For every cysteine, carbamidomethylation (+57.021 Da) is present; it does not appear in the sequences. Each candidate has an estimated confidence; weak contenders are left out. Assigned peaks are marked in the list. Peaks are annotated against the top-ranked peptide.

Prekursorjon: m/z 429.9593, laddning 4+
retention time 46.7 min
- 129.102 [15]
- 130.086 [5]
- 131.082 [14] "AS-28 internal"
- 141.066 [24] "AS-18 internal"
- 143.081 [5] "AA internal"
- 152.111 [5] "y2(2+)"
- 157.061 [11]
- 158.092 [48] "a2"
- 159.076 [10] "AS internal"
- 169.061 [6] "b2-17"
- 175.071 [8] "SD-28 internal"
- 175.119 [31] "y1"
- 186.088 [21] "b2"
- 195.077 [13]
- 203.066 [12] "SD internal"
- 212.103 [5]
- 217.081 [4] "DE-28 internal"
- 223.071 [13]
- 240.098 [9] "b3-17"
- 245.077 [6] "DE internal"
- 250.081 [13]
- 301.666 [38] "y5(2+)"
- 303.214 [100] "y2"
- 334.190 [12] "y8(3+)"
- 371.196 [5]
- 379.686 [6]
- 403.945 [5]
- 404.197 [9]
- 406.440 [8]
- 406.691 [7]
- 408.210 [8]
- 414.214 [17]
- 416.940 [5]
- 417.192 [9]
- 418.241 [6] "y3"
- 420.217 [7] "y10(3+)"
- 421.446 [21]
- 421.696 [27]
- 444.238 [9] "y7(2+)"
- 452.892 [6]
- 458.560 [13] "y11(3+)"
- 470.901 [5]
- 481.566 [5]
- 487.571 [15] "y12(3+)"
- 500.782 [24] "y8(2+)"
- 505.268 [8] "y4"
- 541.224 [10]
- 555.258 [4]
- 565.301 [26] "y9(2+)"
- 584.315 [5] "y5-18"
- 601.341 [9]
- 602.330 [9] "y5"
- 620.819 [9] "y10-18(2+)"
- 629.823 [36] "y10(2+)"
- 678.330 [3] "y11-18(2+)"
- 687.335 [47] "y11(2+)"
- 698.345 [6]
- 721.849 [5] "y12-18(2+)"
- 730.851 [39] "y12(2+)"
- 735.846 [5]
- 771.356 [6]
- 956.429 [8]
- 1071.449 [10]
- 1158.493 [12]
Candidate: NAASDEELREPSDKR
Match confidence: near certain
Formula: C68H113N23O29
Mass error: +0.4 ppm
Matched intensity: 68%
Bond coverage: 12 of 14
Source protein: Multifunctional protein CAD (NEMVEDRAFT_v1g189113, A7SF31)
Residues: 797-811
Taxon: Nematostella vectensis
Neutral mass: 1715.808 Da
Residues the ladder does not order: N1-A2, R9-E10

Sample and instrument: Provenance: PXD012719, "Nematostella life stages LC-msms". The material is from Nematostella vectensis. Digestion: trypsin. Note that the data were acquired on Q Exactive with HCD fragmentation.